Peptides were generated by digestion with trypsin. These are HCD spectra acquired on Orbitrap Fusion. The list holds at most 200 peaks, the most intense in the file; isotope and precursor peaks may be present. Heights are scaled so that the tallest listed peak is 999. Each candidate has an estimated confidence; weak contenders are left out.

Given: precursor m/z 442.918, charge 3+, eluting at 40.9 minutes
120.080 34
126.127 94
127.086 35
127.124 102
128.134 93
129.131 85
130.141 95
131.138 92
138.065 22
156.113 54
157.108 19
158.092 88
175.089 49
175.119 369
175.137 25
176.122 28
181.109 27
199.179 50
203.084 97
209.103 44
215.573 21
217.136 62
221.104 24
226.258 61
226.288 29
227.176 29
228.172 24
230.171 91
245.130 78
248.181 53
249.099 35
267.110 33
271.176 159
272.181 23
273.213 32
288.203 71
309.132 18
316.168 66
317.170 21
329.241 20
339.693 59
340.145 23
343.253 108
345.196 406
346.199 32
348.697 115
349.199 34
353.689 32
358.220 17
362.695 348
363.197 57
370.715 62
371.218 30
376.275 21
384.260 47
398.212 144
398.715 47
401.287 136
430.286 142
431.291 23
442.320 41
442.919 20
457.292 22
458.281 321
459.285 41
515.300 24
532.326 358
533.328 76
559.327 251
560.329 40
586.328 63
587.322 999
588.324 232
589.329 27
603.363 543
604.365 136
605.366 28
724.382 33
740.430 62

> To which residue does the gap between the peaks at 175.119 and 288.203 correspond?
A residue mass of 113.084, that of leucine or isoleucine (L/I), matches the observed gap of 113.084.

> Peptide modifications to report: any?
Yes. To report: a TMT 6/10/11-plex tag on the N-terminus.

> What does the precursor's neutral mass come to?
1325.732 Da, where the mass equals 3 times (m/z − 1.00728).

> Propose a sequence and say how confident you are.
(tmt)-DLEHAMLLR
Match confidence: firm

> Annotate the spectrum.
587.322 b3 | 603.363 y5 | 345.196 b1 | 175.119 y1 | 532.326 y4 | 362.695 b4 2+ | 458.281 b2 | 559.327 a3 | 588.324 b3 isotope | 271.176 y2-NH3 | 398.212 b5 2+ | 430.286 a2 | 604.365 y5 isotope | 401.287 y3 | 127.124 reporter ion | 203.084 AM internal | 130.141 reporter ion | 126.127 reporter ion | 128.134 reporter ion | 131.138 reporter ion | 230.171 cleaved tag | 158.092 y1-NH3 | 129.131 reporter ion | 245.130 ML internal | 533.328 y4 isotope | 288.203 y2 | 316.168 AML internal | 370.715 y6 2+ | 217.136 ML-CO internal | 363.197 b4 2+ isotope | 199.179 LL-CO internal | 175.089 AM-CO internal | 384.260 y3-NH3 | 398.715 b5 2+ isotope | 209.103 HA internal | 459.285 b2 isotope | 560.329 a3 isotope | 249.099 EH-H2O internal | 724.382 b4 | 267.110 EH internal | 346.199 b1 isotope | 353.689 b4-H2O 2+ | 371.218 y6 2+ isotope | 227.176 LL internal | 605.366 y5 2nd isotope | 176.122 y1 isotope | 181.109 HA-CO internal | 589.329 b3 2nd isotope | 515.300 y4-NH3 | 431.291 a2 isotope | 340.145 HAM internal | 272.181 y2-NH3 isotope | 317.170 AML internal isotope | 442.919 precursor 3+ | 157.108 y1-H2O

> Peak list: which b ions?
b1, b2, b3, b4 and b5.

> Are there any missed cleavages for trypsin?
There are none.

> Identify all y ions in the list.
y1, y2, y3, y4, y5 and y6.